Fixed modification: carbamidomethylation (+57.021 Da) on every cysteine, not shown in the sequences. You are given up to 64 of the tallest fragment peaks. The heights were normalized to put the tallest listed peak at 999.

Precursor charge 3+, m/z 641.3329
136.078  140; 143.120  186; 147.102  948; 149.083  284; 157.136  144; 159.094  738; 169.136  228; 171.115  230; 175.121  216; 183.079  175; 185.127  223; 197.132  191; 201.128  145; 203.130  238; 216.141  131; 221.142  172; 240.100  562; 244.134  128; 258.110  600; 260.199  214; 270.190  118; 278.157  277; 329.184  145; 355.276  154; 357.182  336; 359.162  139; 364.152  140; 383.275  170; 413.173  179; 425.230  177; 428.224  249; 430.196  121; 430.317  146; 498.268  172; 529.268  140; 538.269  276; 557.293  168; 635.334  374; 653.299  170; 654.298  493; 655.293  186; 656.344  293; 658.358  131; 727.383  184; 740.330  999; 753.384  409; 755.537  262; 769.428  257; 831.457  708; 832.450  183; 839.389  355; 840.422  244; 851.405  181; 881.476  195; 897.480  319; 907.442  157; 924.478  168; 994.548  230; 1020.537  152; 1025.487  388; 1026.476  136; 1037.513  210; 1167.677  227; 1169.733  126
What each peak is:
175.121 → y1 +R
538.269 → y4 +FSE
653.299 → y5 +D
740.330 → y6 +S
839.389 → y7 +V
1025.487 → y8 +W
197.132 → b2 +VP
656.344 → b7
769.428 → b8 +I
897.480 → b9 +Q
169.136 → a2
635.334 → prec-H2O 3+
364.152 → FSE internal
159.094 → immonium W
Shortlist:
  VPAGMTVIQWVSDFSER (very high)
Chemical formula: C86H132N22O26S | Backbone bonds with an ion: 9 of 16 | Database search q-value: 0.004 | Protein: Cytoplasmic dynein 1 heavy chain 1 (DYNC1H1, Q14204) | Protein positions: 4469-4485 | Measured neutral mass: 1920.977 Da

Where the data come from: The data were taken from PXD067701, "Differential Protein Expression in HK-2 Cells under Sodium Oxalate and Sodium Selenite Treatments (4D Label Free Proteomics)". Sample from Homo sapiens. Recorded for this sample: strain: HK-2; material: cells; treatment: sodium oxalate. Peptides were produced with trypsin as the protease. Precursors were fragmented using HCD; instrument: Q Exactive.